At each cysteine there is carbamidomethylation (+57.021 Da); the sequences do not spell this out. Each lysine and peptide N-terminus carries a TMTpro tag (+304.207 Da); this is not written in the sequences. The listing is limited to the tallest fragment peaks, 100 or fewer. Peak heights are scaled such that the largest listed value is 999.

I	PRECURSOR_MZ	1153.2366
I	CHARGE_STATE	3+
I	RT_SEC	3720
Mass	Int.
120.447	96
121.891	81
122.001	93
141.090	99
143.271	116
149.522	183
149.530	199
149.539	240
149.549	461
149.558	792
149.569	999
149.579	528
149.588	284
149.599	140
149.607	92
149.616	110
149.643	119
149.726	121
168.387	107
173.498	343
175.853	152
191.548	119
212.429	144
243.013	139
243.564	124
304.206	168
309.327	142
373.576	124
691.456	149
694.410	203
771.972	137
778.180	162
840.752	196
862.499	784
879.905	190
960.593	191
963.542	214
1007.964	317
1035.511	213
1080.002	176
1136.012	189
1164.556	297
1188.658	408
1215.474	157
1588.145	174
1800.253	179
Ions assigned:
y3 +ENK 694.41
y5 +PA 862.50
y6 +T 963.54
y8 +PQ 1188.66
b6 1035.51
b7 +E 1164.56
Suggested sequence: MQVDQEEPHTEEQQQQPQTPAENK
Chance of being right: 0.90
Modified residues: only the fixed ones
Intensity explained: 20%
Cleavages seen: 6 of 23
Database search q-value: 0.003
From protein: Heat shock 70 kDa protein 4 (Hspa4, Q61316)
Protein positions: 522-545
Protein's organism: Mus musculus
Order not shown by the fragments: M1-E6, P8-Q16, P17-Q18, P20-A21, E22-K24

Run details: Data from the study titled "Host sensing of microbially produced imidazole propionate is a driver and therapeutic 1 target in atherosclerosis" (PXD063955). The sample comes from Mus musculus. The study tests whether the microbial metabolite imidazole propionate (ImP) drives atherosclerosis through the imidazoline-1 receptor in myeloid cells. Mouse bone marrow-derived macrophages and embryonic fibroblasts were treated in vitro with or without ImP (10 µM), with or without the receptor antagonist AGN192403, for 3 h, then analysed by proteomics and phosphoproteomics. Proteins were subjected to digestion with trypsin. These are HCD spectra acquired on Orbitrap Fusion.